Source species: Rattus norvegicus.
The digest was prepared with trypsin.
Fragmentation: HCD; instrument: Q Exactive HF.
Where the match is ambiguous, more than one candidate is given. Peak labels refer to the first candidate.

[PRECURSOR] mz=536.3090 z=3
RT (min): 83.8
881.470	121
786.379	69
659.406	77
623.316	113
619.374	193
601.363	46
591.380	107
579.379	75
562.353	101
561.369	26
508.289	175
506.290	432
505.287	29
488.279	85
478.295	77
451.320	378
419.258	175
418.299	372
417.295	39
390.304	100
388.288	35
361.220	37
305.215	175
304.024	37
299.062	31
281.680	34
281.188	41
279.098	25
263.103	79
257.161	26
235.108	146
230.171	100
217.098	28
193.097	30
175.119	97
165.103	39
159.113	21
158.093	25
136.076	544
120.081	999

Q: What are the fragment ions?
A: 451.320 y1 +K[TMTpro], 579.379 y2 +Q, 419.258 b1 +[TMTpro]-N, 506.290 b2 +S, 619.374 b3 +L, 881.470 b5 +FD, 561.369 y2-H2O, 562.353 y2-NH3, 281.680 y2-NH3++, 488.279 b2-H2O, 601.363 b3-H2O, 478.295 a2, 591.380 a3, 235.108 internal FD-CO, 263.103 internal FD, 120.081 immonium F, 305.215 intact tag

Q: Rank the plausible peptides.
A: [TMTpro]-NSLFDFQK[TMTpro] - 99%
Apparently also in the isolation window: [TMTpro]-LPSGYYDFSVR (3+), giving 175.119 y1, 361.220 y3, 508.289 y4, 623.316 y5, 659.406 b4, 786.379 y6